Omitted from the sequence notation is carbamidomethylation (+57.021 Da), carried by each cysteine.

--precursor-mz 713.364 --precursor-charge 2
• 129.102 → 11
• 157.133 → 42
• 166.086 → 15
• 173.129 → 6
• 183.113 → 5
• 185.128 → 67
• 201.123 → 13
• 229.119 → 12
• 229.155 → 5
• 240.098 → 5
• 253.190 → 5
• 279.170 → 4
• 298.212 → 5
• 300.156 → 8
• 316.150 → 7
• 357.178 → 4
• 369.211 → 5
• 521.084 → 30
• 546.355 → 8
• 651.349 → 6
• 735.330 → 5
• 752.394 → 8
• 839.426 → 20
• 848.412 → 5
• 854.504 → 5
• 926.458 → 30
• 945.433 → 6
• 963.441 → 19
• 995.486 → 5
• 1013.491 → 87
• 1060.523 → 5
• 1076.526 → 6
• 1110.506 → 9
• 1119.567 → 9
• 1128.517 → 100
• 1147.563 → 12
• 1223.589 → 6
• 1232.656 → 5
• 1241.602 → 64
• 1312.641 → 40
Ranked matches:
  IALDSSSTRESLF, near certain
Modified residues: none | Elemental formula: C61H100N16O23 | Intensity explained: 83% | Bond coverage: 11 of 12 | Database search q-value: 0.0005 | Species: Caenorhabditis elegans | Observed mass: 1424.713 Da | Residues the ladder does not order: R9-E10
Fragment assignments: 157.133 a2+ | 166.086 y1+ | 173.129 SL-CO internal | 183.113 SL-H2O internal | 185.128 b2+ | 201.123 SL internal | 229.119 LD internal | 279.170 y2+ | 298.212 b3+ | 300.156 ALD internal | 316.150 LDS internal | 651.349 y5+ | 752.394 y6+ | 839.426 y7+ | 926.458 y8+ | 995.486 y9-H2O+ | 1013.491 y9+ | 1060.523 b10+ | 1110.506 y10-H2O+ | 1119.567 a11+ | 1128.517 y10+ | 1147.563 b11+ | 1223.589 y11-H2O+ | 1241.602 y11+ | 1312.641 y12+

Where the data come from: Taxon: Caenorhabditis elegans. Experimental condition: strain: syp-4::ha(ie29); gfp::cosa-1(meIs8); genotype: HA-tagged SYP-4, GFP-tagged COSA-1; material: meiotic nuclei from germline; time: young adult (48 hours after L1); medium: peptone-enriched nematode growth medium with E. coli OP50; treatment: bait: anti-HA antibody (SYP-4::HA); extract: anti-HA immunoprecipitation, in-gel digestion. Enzyme used for proteolysis: chymotrypsin.